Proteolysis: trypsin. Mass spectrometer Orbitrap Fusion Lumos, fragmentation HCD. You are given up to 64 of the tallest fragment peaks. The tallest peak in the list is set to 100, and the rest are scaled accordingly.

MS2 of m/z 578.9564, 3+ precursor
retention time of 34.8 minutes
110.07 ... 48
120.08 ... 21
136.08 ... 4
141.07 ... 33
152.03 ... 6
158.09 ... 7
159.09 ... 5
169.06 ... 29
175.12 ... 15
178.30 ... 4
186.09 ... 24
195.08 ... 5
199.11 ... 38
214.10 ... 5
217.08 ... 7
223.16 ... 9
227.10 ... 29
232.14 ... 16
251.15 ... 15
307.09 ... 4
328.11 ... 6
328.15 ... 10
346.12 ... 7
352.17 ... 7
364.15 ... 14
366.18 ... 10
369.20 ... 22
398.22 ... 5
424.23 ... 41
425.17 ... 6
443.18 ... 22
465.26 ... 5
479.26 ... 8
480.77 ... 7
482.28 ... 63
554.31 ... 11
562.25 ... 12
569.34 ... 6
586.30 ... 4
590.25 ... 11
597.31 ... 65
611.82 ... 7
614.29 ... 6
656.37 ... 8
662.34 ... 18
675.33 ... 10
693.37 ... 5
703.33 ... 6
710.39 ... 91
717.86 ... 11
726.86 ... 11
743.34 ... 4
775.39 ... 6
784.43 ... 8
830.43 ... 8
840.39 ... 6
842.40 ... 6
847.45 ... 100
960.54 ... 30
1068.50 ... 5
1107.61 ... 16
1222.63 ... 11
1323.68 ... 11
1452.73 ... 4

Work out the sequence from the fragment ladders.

The precursor's neutral mass is 1733.847 Da, given m/z 578.9564 and charge 3+.

y series (read from the C-terminus; start 19.018, water plus a proton):
y1 175.12: +156.10 = R
y2 232.14: +57.02 = G
y3 369.20: +137.06 = H
y4 482.28: +113.08 = L/I
y5 597.31: +115.03 = D
y6 710.39: +113.08 = L/I
y7 847.45: +137.06 = H
y8 960.54: +113.09 = L/I
y9 1107.61: +147.07 = F
y10 1222.63: +115.02 = D
y11 1323.68: +101.05 = T
y12 1452.73: +129.05 = E
Spacing between the final y ion and MH+: 282.12 = a gap of unknown composition

These singly charged ions give only part of the sequence: [282.12]ETDFLHLDLHGR. Mass does not tell L from I, so L stands for either.

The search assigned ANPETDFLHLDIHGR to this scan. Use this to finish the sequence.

282.12: ANP, 282.133 by calculation
Peptide mass: 1733.849 Da (calculated).

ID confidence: 0.99
Assignments: {"175.12": "y1+", "232.14": "y2+", "369.20": "y3+", "482.28": "y4+", "597.31": "y5+", "710.39": "y6+", "847.45": "y7+", "424.23": "y7++", "960.54": "y8+", "480.77": "y8++", "1107.61": "y9+", "554.31": "y9++", "1222.63": "y10+", "611.82": "y10++", "1323.68": "y11+", "662.34": "y11++", "1452.73": "y12+", "726.86": "y12++", "775.39": "y13++", "186.09": "b2+", "352.17": "y3-NH3+", "465.26": "y4-NH3+", "693.37": "y6-NH3+", "830.43": "y7-NH3+", "717.86": "y12-H2O++", "169.06": "b2-NH3+", "158.09": "a2+", "199.11": "internal PE-CO", "217.08": "internal TD", "223.16": "internal LH-CO", "227.10": "internal PE", "251.15": "internal LH", "328.11": "internal ETD-H2O", "328.15": "internal PET", "346.12": "internal ETD", "364.15": "internal TDF", "366.18": "internal HLD", "398.22": "internal FLH", "443.18": "internal PETD", "479.26": "internal LHLD", "590.25": "internal PETDF", "703.33": "internal PETDFL", "110.07": "immonium H", "120.08": "immonium F"}